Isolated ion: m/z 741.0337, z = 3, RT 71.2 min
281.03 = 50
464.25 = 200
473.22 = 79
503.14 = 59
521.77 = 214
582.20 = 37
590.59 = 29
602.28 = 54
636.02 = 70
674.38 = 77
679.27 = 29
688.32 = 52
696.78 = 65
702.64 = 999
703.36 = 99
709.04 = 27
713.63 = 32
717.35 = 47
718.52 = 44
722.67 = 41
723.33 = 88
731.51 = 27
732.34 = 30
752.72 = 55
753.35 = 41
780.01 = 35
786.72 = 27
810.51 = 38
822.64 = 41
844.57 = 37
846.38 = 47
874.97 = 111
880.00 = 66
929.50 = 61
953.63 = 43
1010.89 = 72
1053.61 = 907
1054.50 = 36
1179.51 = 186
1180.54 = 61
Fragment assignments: 602.28 = y3 +EK[+229.1629]P | 717.35 = y4 +D | 846.38 = y5 +E | 521.77 = y7^2 +PV | 780.01 = y11^2 | 844.57 = y12^2 +E | 880.00 = y13^2 +A | 929.50 = y14^2 +V | 1010.89 = y15^2 +Y | 1179.51 = b10 | 688.32 = b12^2 +PV | 752.72 = b13^2 +E | 810.51 = b14^2 +D | 874.97 = b15^2 +E | 1053.61 = b16^2 +K[+229.1629] | 702.64 = b16^3 | 464.25 = y6-H2O^2 | 679.27 = b12-H2O^2 | 1180.54 = b10 13C
Call: SLYVAEYHSEPVEDEK[+229.1629]P, probability 0.99
PTMs: a TMT 6/10/11-plex tag on K16 | Precursor mass error: +0.2 ppm | Explained intensity: 76% | Taxon: Homo sapiens | Order not fixed by the main ion series: S1-L2, Y7-E10, P11-V12

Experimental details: The sample was obtained from Homo sapiens. Conditions of this sample: strain: SH-SY5Y; material: cell lysate; extract: streptavidin enrichment of probe-labelled proteins. Digestion enzyme: trypsin. Instrument used: Orbitrap Fusion Lumos. Fragmentation used: CID. Fragment m/z values are accurate only to about 0.5.